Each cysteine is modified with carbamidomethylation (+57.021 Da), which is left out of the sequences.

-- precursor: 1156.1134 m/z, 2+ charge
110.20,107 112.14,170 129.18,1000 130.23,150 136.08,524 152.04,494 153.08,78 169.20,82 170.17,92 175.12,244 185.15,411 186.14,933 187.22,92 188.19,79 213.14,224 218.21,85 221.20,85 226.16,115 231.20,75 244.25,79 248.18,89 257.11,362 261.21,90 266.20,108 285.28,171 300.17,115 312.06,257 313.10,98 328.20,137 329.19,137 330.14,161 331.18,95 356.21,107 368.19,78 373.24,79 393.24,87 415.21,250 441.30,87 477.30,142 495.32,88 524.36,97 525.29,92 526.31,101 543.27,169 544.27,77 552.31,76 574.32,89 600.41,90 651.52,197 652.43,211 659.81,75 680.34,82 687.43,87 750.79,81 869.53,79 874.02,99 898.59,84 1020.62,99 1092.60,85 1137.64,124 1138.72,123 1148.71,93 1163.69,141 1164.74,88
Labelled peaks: 110.20 [Imm-H]; 129.18 [b2]; 136.08 [Imm-Y]; 218.21 [y2]; 257.11 [b3]; 328.20 [a4 or y3-H2O]; 356.21 [b4]; 441.30 [a5]; 477.30 [y4]; 526.31 [b6]; 1020.62 [b10]; 1148.71 [b11]; 1163.69 [y10]; 1164.74 [y10 M+1]
Suggested sequence: AGQVLGELDHKPYEIALMQAK, 90%
Modified residues: none; Theoretical neutral mass: 2310.2042 Da; Error: +3.5 ppm; Explained intensity: 30%; Bond coverage: 8 of 20; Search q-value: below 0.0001; Taxon: Escherichia coli; Measured neutral mass: 2310.212 Da; Order not fixed by the main ion series: A1-G2, L5-G6, E7-H10, P12-L17, M18-Q19, A20-K21

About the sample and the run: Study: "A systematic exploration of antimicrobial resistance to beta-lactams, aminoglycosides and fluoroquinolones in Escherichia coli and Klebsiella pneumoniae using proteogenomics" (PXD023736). This one is from Escherichia coli. Sample conditions: material: cell pellet; medium: Mueller-Hinton II broth; time: overnight culture. Enzymatic digestion was performed using trypsin. Run on Orbitrap Fusion Lumos, fragmented with HCD. The fragment scans are low resolution (about ±0.5 m/z).